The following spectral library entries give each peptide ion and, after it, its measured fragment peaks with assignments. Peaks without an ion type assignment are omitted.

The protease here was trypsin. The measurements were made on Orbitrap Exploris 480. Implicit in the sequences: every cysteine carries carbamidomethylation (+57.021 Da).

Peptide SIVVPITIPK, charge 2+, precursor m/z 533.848
Masse 668.434 Int. 1.00 = y6
Masse 173.128 Int. 0.93 = a2
Masse 201.123 Int. 0.64 = b2
Masse 300.192 Int. 0.37 = b3
Masse 866.570 Int. 0.32 = y8
Masse 244.166 Int. 0.29 = y2
Masse 312.192 Int. 0.26 = internal PIT
Masse 767.502 Int. 0.21 = y7
Masse 294.181 Int. 0.19 = internal PIT-H2O
Masse 425.276 Int. 0.17 = y8-NH3++
Masse 129.102 Int. 0.15 = y1-H2O
Masse 183.149 Int. 0.11 = internal PI-CO
Masse 197.129 Int. 0.11 = internal VP
Masse 458.298 Int. 0.10 = y4
Masse 211.144 Int. 0.10 = internal PI
Masse 147.113 Int. 0.09 = y1
How sure: 99%

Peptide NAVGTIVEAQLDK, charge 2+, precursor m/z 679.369
Masse 1073.583 Int. 1.00 = y10
Masse 802.429 Int. 0.50 = y7
Masse 186.087 Int. 0.44 = b2
Masse 158.092 Int. 0.35 = a2
Masse 285.156 Int. 0.29 = b3
Masse 1172.652 Int. 0.29 = y11
Masse 703.362 Int. 0.26 = y6
Masse 915.514 Int. 0.24 = y8
Masse 574.319 Int. 0.22 = y5
Masse 1055.574 Int. 0.19 = y10-H2O
Masse 1016.562 Int. 0.16 = y9
Masse 242.150 Int. 0.13 = internal QL
Masse 503.282 Int. 0.10 = y4
Masse 268.130 Int. 0.08 = b3-NH3
Masse 1154.642 Int. 0.07 = y11-H2O
Masse 129.102 Int. 0.07 = y1-H2O
Masse 375.224 Int. 0.07 = y3
Masse 147.113 Int. 0.06 = y1
Masse 262.140 Int. 0.05 = y2
Masse 267.146 Int. 0.05 = b3-H2O
Masse 486.255 Int. 0.05 = y4-NH3
Masse 428.214 Int. 0.04 = internal VEAQ
How sure: 99%

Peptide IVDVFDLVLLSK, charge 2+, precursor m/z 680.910
Masse 185.165 Int. 1.00 = a2
Masse 1148.655 Int. 0.92 = y10
Masse 328.187 Int. 0.64 = b3
Masse 934.559 Int. 0.62 = y8
Masse 689.349 Int. 0.41 = b6
Masse 213.160 Int. 0.39 = b2
Masse 460.313 Int. 0.36 = y4
Masse 787.490 Int. 0.23 = y7
Masse 802.434 Int. 0.22 = b7
Masse 1033.628 Int. 0.21 = y9
Masse 475.255 Int. 0.19 = internal VFDL
Masse 1247.725 Int. 0.18 = y11
Masse 477.198 Int. 0.18 = internal DVFD
Masse 347.229 Int. 0.17 = y3
Masse 672.464 Int. 0.17 = y6
Masse 187.108 Int. 0.15 = internal VD-CO
Masse 234.145 Int. 0.15 = y2
Masse 559.382 Int. 0.14 = y5
Masse 376.187 Int. 0.13 = internal FDL
Masse 441.271 Int. 0.12 = internal DLVL
Masse 120.081 Int. 0.12 = imm(F)
Masse 215.103 Int. 0.08 = internal VD
Masse 362.170 Int. 0.08 = internal DVF
Masse 399.260 Int. 0.07 = a4
Masse 574.324 Int. 0.07 = b5
Masse 427.256 Int. 0.06 = b4
Masse 661.355 Int. 0.05 = a6
Masse 129.102 Int. 0.05 = y1-H2O
Masse 774.439 Int. 0.05 = a7
Masse 314.171 Int. 0.04 = internal VDV
Masse 326.243 Int. 0.04 = internal LVL
Masse 1130.645 Int. 0.04 = y10-H2O
Masse 147.113 Int. 0.04 = y1
How sure: 99%

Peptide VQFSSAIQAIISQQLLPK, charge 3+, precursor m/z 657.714
Masse 813.483 Int. 1.00 = y7
Masse 244.166 Int. 0.96 = y2
Masse 926.566 Int. 0.83 = y8
Masse 733.387 Int. 0.71 = b7
Masse 620.303 Int. 0.64 = b6
Masse 228.135 Int. 0.39 = b2
Masse 1110.690 Int. 0.39 = y10
Masse 932.483 Int. 0.38 = b9
Masse 457.241 Int. 0.37 = internal ISQQ
Masse 861.452 Int. 0.35 = b8
Masse 1039.652 Int. 0.32 = y9
Masse 357.250 Int. 0.29 = y3
Masse 147.113 Int. 0.28 = y1
Masse 120.081 Int. 0.28 = imm(F)
Masse 129.102 Int. 0.24 = y1-H2O
Masse 602.294 Int. 0.19 = b6-H2O
Masse 201.124 Int. 0.18 = internal IS
Masse 242.150 Int. 0.17 = internal IQ
Masse 726.449 Int. 0.16 = y6
Masse 211.108 Int. 0.14 = b2-NH3
Masse 226.156 Int. 0.13 = y2-H2O
Masse 344.156 Int. 0.12 = internal SQQ
Masse 216.098 Int. 0.10 = internal SQ
Masse 185.129 Int. 0.10 = internal AI
Masse 130.086 Int. 0.10 = y1-NH3
How sure: 99%

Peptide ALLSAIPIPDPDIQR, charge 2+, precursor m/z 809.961
Masse 628.341 Int. 1.00 = y5
Masse 185.128 Int. 0.52 = b2
Masse 157.133 Int. 0.36 = a2
Masse 840.421 Int. 0.28 = y7
Masse 438.270 Int. 0.27 = b5-H2O
Masse 456.282 Int. 0.26 = b5
Masse 175.119 Int. 0.18 = y1
Masse 416.262 Int. 0.12 = y3
Masse 298.213 Int. 0.10 = b3
Masse 428.286 Int. 0.09 = a5
Masse 1321.709 Int. 0.08 = y12
Masse 367.232 Int. 0.08 = b4-H2O
How sure: 99%

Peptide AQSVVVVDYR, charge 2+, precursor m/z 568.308
Masse 936.514 Int. 1.00 = y8
Masse 750.413 Int. 0.55 = y6
Masse 338.182 Int. 0.54 = y2
Masse 651.345 Int. 0.31 = y5
Masse 200.103 Int. 0.25 = b2
Masse 849.482 Int. 0.24 = y7
Masse 136.076 Int. 0.18 = imm(Y)
Masse 183.076 Int. 0.17 = b2-NH3
Masse 269.125 Int. 0.11 = b3-H2O
Masse 552.277 Int. 0.11 = y4
Masse 287.135 Int. 0.09 = b3
Masse 1047.545 Int. 0.06 = y9-NH3
Masse 368.193 Int. 0.06 = b4-H2O
Masse 175.119 Int. 0.06 = y1
How sure: 99%